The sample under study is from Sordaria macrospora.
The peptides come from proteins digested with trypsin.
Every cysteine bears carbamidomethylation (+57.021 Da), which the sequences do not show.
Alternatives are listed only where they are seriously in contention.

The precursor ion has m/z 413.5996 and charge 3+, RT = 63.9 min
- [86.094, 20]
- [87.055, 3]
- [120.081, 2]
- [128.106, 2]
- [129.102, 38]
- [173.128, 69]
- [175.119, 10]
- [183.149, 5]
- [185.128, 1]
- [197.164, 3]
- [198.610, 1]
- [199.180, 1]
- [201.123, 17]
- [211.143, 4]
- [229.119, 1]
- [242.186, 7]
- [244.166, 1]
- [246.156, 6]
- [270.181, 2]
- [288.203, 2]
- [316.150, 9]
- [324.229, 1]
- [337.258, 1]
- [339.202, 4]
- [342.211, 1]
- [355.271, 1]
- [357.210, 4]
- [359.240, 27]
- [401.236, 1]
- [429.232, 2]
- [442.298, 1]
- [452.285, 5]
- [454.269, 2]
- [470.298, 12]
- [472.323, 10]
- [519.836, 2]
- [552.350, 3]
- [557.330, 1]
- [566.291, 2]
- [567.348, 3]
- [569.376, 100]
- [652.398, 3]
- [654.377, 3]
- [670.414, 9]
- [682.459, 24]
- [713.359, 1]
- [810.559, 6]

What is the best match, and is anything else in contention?
SLDLKIPIIAR (confidence 0.99)

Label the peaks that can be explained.
a2 = 173.13, y1 = 175.12, IP-CO internal = 183.15, IA internal = 185.13, b2 = 201.12, IP internal = 211.14, LD internal = 229.12, LK internal = 242.19, y2 = 246.16, b3 = 316.15, IPI internal = 324.23, y3-NH3 = 342.21, LKI internal = 355.27, DLK internal = 357.21, y3 = 359.24, a4 = 401.24, b4 = 429.23, LDLK internal = 470.30, y4 = 472.32, y9++ = 519.84, y5-NH3 = 552.35, b5 = 557.33, y5 = 569.38, b6-H2O = 652.40, b6 = 670.41, y6 = 682.46, y7 = 810.56

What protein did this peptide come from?
Succinate--CoA ligase [ADP-forming] subunit beta, mitochondrial (SMACR_00014, A0A8S8ZFW9), residues 381 to 391.

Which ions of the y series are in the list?
y1, y2, y3, y4, y5, y6, y7 and y9.

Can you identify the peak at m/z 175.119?
The peak at m/z 175.119 is y1: the last residue (R), charge 1+.